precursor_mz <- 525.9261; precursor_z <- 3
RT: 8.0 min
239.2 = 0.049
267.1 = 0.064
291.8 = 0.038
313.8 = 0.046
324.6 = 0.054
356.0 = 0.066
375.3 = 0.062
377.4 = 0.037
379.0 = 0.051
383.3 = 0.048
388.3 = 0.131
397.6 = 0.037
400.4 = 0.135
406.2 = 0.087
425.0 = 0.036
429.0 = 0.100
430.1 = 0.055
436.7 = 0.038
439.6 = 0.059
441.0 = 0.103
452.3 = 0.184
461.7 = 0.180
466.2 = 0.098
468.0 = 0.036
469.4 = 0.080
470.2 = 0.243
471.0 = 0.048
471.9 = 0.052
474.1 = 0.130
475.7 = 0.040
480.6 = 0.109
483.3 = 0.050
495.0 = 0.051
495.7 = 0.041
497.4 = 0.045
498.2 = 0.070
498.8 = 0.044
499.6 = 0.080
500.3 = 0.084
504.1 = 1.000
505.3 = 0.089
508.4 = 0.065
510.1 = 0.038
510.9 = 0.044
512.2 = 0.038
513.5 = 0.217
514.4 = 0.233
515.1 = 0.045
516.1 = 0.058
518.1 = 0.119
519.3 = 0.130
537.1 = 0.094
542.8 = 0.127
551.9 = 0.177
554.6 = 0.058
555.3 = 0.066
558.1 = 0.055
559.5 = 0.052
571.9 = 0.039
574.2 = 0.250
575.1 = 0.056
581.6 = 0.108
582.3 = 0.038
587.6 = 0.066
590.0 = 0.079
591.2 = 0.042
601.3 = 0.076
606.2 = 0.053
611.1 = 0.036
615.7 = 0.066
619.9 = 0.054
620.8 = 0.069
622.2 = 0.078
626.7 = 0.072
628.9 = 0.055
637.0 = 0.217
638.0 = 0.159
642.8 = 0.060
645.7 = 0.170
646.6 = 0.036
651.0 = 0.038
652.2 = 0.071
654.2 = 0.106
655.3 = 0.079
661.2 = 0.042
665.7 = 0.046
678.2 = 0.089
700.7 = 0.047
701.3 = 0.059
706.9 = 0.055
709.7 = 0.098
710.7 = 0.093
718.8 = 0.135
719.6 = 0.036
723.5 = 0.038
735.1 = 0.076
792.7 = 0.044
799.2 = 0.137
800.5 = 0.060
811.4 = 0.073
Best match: YGAHGTSHKYVAER - 99%
Modified residues: none | Elemental formula: C69H102N22O21 | Theoretical neutral mass: 1574.7590 Da | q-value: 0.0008 | From protein: Acetate kinase (ackA, A0A2T5IR71) | Position in protein: 176-189
Annotated peaks:
y(10)(2+): 574.2
b(9)(2+): 470.2
y(5) or b(12)(2+): 637.0
b(10)(2+): 551.9
y(4): 474.1
b(10)-18(2+): 542.8
b(4) or y(11)(3+): 429.0
y(12)(2+): 678.2
b(8)(2+): 406.2

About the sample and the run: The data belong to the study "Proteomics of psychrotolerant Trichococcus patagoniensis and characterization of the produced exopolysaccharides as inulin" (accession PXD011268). Sample: Trichococcus patagoniensis. The study examines cold adaptation in the psychrotolerant bacterium Trichococcus patagoniensis, which grows best at 30 °C but can grow below 0 °C and produces exopolysaccharide in the cold. Proteomes of cells grown at 0 °C and 30 °C were compared in quadruplicate cultures. Each sample was split into 4 gel slices, and the exopolysaccharide was characterised. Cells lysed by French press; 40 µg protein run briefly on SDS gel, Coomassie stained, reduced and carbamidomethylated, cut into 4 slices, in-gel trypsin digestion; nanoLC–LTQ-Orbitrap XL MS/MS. The digestion used trypsin. Fragmentation was done with CID. The fragment scans are low resolution (about ±0.5 m/z).